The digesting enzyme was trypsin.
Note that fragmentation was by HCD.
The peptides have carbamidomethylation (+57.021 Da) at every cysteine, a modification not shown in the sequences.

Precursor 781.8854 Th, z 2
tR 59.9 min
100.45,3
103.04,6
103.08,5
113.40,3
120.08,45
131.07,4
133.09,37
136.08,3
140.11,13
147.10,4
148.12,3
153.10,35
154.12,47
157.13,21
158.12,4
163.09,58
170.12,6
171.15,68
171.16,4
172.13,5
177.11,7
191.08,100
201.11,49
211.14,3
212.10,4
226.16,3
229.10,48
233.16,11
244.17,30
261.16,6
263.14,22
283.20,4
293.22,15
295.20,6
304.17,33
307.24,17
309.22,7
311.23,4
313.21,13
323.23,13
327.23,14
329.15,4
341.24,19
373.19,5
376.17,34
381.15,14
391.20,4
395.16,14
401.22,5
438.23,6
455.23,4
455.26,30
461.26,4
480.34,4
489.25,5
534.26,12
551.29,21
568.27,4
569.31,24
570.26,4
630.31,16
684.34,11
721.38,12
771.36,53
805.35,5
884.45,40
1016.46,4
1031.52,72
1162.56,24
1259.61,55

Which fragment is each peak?
244.17  y2 +PK
455.26  y4 +PN
569.31  y5 +N
684.34  y6 +D
771.36  y7 +S
884.45  y8 +L
1031.52  y9 +F
1162.56  y10 +M
1259.61  y11 +P
630.31  y11 2+
191.08  b1 +(carb)-F
304.17  b2 +L
401.22  b3 +P
226.16  y2-H2O
438.23  y4-NH3
163.09  a1
201.11  int(PM-CO)
211.14  int(LP)
212.10  int(NP)
229.10  int(PM)
233.16  int(FL-CO)
261.16  int(FL)
376.17  int(PMF)
489.25  int(LPMF)
120.08  immonium F

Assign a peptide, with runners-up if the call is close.
(carb)-FLPMFLSDNPNPK (fairly high, 85%)

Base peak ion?
That's b1 at m/z 191.08, in other words the first residue (F), charge 1+.

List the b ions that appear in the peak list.
b1, b2 and b3.

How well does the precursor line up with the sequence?
Taking 781.8872 as the calculated m/z, the error equals -2.3 ppm.

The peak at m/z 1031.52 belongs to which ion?
m/z 1031.52 is due to y9, that is, the last 9 residues (FLSDNPNPK), charge 1+.